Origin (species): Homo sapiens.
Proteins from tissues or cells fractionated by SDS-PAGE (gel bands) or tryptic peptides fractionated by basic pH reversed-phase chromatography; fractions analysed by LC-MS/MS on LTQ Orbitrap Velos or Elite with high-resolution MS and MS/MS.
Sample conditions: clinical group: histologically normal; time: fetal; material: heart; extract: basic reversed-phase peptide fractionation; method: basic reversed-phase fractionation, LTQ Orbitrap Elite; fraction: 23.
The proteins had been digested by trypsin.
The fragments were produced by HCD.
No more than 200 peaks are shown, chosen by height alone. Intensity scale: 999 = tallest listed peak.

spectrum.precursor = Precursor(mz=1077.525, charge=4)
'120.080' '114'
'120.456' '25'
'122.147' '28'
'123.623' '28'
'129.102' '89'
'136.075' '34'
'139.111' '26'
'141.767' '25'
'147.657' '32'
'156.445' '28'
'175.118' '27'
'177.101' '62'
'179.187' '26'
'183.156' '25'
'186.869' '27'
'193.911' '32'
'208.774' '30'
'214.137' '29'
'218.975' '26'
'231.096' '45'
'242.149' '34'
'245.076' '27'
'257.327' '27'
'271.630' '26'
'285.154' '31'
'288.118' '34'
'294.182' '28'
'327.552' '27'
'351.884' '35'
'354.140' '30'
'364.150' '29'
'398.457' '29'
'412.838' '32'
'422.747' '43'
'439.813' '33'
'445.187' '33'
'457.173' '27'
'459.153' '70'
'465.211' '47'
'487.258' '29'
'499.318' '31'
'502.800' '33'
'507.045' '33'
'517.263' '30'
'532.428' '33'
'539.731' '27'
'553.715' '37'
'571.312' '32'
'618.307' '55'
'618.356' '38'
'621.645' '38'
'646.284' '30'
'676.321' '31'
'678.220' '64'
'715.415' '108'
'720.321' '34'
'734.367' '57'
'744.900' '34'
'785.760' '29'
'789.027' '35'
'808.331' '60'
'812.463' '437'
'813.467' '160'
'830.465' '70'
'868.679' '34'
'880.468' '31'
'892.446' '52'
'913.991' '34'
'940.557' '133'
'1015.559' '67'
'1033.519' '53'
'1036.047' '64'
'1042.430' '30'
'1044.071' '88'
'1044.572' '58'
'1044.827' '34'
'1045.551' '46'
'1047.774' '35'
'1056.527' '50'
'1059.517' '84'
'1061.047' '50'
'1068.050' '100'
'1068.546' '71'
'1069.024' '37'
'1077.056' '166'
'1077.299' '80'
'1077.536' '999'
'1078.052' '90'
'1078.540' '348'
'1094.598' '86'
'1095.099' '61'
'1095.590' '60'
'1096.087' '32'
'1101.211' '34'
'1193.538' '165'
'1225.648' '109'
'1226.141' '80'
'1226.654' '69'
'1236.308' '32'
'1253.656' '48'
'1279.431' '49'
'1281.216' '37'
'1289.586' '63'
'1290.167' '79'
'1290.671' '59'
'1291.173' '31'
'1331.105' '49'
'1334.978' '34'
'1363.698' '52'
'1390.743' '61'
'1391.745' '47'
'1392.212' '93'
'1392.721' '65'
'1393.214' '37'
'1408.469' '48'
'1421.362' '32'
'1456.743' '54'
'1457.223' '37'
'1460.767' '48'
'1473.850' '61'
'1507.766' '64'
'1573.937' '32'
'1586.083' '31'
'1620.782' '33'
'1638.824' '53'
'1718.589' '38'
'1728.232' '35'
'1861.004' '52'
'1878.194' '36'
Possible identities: {"INGC[Carbamidomethyl]YEALSGGATTEGFEDFTGGIAEWYELKKPPPNLFK": "high, 99%"}
Mods: carbamidomethylation on C4
Elemental formula: C197H288N46O61S
Calculated monoisotopic mass: 4306.0569 Da
Bond coverage: 19 of 38
Species: Homo sapiens
Observed mass: 4306.071 Da
Stretches of unproven order: I1-G3, Y5-A7, L8-A12, D19-F20, G23-E26, Y28-K31, P35-L37, F38-K39
What each peak is: 294.18 is y2, 618.36 is y5, 715.42 is y6, 812.46 is y7, 940.56 is y8, 1473.85 is y12, 830.47 is y13(2+), 1015.56 is y17(2+), 1044.07 is y18(2+), 1094.60 is y19(2+), 1225.65 is y21(2+), 1290.17 is y22(2+), 1363.70 is y23(2+), 1392.21 is y24(2+), 1456.74 is y25(2+), 285.15 is b3, 445.19 is b4, 808.33 is b7, 1193.54 is b12, 129.10 is y1-H2O, 242.15 is int. GIA, 288.12 is int. TEG, 364.15 is int. YEA, 120.08 is imm. F, 136.08 is imm. Y, 813.47 is y7+i, 1044.57 is y18(2+)+i, 1095.10 is y19(2+)+i, 1226.14 is y21(2+)+i, 1290.67 is y22(2+)+i, 1291.17 is y22(2+)+2i, 1392.72 is y24(2+)+i, 1393.21 is y24(2+)+2i